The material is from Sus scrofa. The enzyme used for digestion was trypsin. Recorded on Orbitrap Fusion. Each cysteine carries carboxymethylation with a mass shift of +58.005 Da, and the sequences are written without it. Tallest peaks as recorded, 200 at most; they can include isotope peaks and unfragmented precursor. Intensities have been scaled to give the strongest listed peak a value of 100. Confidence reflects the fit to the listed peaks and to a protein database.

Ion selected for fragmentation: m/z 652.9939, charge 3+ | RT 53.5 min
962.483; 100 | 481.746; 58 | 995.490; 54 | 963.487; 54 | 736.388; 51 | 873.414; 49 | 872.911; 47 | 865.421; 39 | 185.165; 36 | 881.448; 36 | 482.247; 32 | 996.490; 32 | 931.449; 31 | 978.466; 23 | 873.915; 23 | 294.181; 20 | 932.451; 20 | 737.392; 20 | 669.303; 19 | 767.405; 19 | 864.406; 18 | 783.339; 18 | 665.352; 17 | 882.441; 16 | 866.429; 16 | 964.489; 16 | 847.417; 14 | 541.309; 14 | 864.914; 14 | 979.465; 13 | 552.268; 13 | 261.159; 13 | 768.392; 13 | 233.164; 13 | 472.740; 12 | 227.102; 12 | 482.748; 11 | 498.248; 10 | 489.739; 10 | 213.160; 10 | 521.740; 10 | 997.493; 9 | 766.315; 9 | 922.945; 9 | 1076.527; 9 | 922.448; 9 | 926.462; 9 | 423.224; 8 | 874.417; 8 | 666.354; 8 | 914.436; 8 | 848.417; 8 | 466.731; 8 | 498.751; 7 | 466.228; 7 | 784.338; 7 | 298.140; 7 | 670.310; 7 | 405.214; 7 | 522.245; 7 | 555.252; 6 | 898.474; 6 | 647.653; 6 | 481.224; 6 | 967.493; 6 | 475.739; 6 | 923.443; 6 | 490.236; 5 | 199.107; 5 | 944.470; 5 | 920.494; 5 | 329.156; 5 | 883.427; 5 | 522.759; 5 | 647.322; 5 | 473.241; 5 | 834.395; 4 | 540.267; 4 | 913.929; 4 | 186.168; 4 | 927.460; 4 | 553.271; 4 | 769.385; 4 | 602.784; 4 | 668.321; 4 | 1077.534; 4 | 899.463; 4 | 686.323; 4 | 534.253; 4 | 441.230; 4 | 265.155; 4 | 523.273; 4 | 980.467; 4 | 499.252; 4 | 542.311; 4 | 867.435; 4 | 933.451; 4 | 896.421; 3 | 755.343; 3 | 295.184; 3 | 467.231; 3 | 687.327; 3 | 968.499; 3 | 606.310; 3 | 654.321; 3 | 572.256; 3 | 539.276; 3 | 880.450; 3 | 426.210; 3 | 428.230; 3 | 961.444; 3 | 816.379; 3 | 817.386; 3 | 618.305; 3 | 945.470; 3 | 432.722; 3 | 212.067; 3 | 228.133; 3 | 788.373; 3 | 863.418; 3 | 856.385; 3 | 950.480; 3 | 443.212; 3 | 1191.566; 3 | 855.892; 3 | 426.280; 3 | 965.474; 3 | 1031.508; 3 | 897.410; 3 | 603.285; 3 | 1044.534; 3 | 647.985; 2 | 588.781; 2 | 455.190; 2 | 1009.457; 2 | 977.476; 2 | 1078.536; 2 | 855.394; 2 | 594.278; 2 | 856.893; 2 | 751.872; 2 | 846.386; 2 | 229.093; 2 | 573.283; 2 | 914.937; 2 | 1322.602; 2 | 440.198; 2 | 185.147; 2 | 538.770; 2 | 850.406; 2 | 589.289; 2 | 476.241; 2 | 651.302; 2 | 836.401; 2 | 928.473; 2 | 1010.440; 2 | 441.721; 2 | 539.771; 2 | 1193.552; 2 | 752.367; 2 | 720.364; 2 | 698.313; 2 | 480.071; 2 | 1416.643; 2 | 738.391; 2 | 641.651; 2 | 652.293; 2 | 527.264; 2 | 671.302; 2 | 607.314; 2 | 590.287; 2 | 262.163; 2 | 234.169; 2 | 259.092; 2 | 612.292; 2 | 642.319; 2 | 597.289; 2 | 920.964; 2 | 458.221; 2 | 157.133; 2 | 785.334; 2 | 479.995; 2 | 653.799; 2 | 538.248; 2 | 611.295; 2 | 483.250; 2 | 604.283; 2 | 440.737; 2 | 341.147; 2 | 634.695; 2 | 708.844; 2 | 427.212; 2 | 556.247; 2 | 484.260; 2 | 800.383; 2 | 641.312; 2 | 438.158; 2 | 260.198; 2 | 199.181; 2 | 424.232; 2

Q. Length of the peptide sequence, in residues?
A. Peptide length = 17 residues.

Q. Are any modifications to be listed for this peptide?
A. No, none to report.

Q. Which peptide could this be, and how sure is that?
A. LVGRDPENNPEALEEFK
Probability: 0.99

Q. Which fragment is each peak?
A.
185.165,a2
186.168,a2+i
199.107,internal-PE-CO
213.160,b2
227.102,internal-PE
229.093,internal-NN
259.092,internal-EE
294.181,y2
295.184,y2+i
298.140,internal-PEA
329.156,internal-GRD
341.147,internal-PEN
405.214,y3-H2O
423.224,y3
424.232,y3+i
426.210,internal-GRDP
426.280,b4
427.212,internal-GRDP+i
441.230,b8^2
443.212,internal-EALE
455.190,internal-PENN
472.740,y8-H2O^2
473.241,y8-H2O^2+i
481.746,y8^2
482.247,y8^2+i
482.748,y8^2+2i
483.250,y8^2+3i
489.739,b9-NH3^2
490.236,b9-NH3^2+i
498.248,b9^2
498.751,b9^2+i
499.252,b9^2+2i
534.253,y4-H2O
538.770,y9^2
539.276,y9^2+i
540.267,internal-PEALE
541.309,b5
542.311,b5+i
552.268,y4
553.271,y4+i
602.784,b11-NH3^2
603.285,b11-NH3^2+i
611.295,b11^2
647.322,prec-NH3^3
647.653,prec-NH3^3+i
647.985,prec-NH3^3+2i
651.302,y11-H2O^2
665.352,y5
666.354,y5+i
736.388,y6
737.392,y6+i
738.391,y6+2i
767.405,b7
847.417,y7-H2O
848.417,y7-H2O+i
872.911,y15^2
873.414,y15^2+i
873.915,y15^2+2i
874.417,y15^2+3i
881.448,b8
913.929,y16-NH3^2
914.436,y16-NH3^2+i
914.937,y16-NH3^2+2i
922.448,y16^2
922.945,y16^2+i
923.443,y16^2+2i
944.470,y8-H2O
945.470,y8-H2O+i
962.483,y8
963.487,y8+i
964.489,y8+2i
967.493,a9
968.499,a9+i
977.476,b9-H2O
978.466,b9-NH3
979.465,b9-NH3+i
980.467,b9-NH3+2i
995.490,b9
996.490,b9+i
997.493,b9+2i
1076.527,y9
1077.534,y9+i
1078.536,y9+2i

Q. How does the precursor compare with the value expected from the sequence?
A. Computed m/z 652.9936, giving +0.5 ppm error.

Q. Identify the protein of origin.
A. Lipocalin-1 (LCN1, P53715), residues 134 to 150 (other genes whose proteins hold it: 2).

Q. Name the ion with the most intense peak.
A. The peak at m/z 962.483 comes from y8, that is, the last 8 residues (PEALEEFK), charge 1+.

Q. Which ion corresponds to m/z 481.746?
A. For m/z 481.746, the assignment is y8^2: the last 8 residues (PEALEEFK), charge 2+.